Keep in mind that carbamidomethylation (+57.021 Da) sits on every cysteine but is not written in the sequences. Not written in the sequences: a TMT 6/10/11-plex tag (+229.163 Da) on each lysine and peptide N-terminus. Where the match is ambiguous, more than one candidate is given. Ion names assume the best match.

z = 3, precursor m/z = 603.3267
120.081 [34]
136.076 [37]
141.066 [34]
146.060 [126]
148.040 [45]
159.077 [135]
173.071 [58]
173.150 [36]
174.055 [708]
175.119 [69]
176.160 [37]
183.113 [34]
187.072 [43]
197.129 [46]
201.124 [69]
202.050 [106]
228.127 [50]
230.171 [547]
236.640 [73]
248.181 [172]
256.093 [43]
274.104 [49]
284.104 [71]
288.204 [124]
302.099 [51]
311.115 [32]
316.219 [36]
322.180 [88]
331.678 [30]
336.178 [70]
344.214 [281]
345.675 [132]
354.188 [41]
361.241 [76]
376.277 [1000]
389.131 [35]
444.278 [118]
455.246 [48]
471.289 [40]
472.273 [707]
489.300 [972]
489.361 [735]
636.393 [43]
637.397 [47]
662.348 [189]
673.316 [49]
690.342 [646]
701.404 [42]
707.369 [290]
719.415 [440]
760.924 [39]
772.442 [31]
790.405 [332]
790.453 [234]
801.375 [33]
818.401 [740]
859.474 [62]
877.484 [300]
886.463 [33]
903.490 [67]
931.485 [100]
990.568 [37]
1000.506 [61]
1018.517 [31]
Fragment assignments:
ion	m/z
y1 +K	376.277
y2 +L	489.361
y4 +DD	719.415
y5 +A	790.453
y6 +S	877.484
y7 +L	990.568
b1 +N	344.214
b2 +Q	472.273
b3 +W[Dioxidation]	690.342
b4 +Q	818.401
b5 +L	931.485
b6 +S	1018.517
y4-18	701.404
y5-18	772.442
y6-18	859.474
b2-17	455.246
b3-17	673.316
b4-17	801.375
b6-18	1000.506
a1	316.219
a2	444.278
a3	662.348
a4	790.405
a5	903.490
SA-18 internal	141.066
SA internal	159.077
LS-18 internal	183.113
AD internal	187.072
LS internal	201.124
SAD-18 internal	256.093
SAD internal	274.104
ADD internal	302.099
SADD internal	389.131
whole tag	230.171
Proposed sequence: NQW[Dioxidation]QLSADDLK
Confidence: probable, 90%
Mods: dioxidation on W3
Formula: C73[13C]8H128N18[15N]2O26
Matched intensity: 66%
Backbone bonds with an ion: 9 of 10
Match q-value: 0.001
Protein match: 2',3'-cyclic-nucleotide 3'-phosphodiesterase (Cnp, P16330)
Taxon: Mus musculus

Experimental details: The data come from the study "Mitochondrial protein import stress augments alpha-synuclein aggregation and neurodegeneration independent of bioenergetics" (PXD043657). Sample: Mus musculus. The proteins were cleaved with trypsin. MS instrument: Orbitrap Fusion Lumos.